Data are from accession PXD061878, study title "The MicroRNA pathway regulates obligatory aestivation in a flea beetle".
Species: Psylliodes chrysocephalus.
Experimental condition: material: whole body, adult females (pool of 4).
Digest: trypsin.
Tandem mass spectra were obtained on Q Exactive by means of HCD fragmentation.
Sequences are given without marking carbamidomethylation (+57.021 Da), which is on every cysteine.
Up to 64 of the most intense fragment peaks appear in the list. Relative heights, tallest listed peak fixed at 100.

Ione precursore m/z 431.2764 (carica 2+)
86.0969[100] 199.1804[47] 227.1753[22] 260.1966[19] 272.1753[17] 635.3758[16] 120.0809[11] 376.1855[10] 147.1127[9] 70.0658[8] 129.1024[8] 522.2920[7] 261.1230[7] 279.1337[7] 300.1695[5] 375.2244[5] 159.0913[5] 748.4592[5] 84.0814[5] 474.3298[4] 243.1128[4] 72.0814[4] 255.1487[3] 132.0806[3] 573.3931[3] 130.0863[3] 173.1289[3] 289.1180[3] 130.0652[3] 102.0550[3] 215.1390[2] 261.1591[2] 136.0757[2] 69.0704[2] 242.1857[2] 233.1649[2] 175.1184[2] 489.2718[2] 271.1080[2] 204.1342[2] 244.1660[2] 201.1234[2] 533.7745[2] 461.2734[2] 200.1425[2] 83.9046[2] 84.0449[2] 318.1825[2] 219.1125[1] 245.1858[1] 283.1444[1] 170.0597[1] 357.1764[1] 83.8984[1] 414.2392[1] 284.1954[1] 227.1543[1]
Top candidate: LIIFDIK, 70%; or ILLFDLK, 30%
The I/L forms fit the peaks equally well.
Neutral mass: 860.538 Da
Peak annotations for the first candidate: 147.1127 y1, 260.1966 y2, 375.2244 y3, 522.2920 y4, 635.3758 y5, 748.4592 y6, 227.1753 b2, 129.1024 y1-H2O, 130.0863 y1-NH3, 242.1857 y2-H2O, 199.1804 a2, 233.1649 int. IF-CO, 261.1591 int. IF, 376.1855 int. IFD, 489.2718 int. IIFD, 84.0814 immonium K-NH3, 86.0969 immonium L/I, 120.0809 immonium F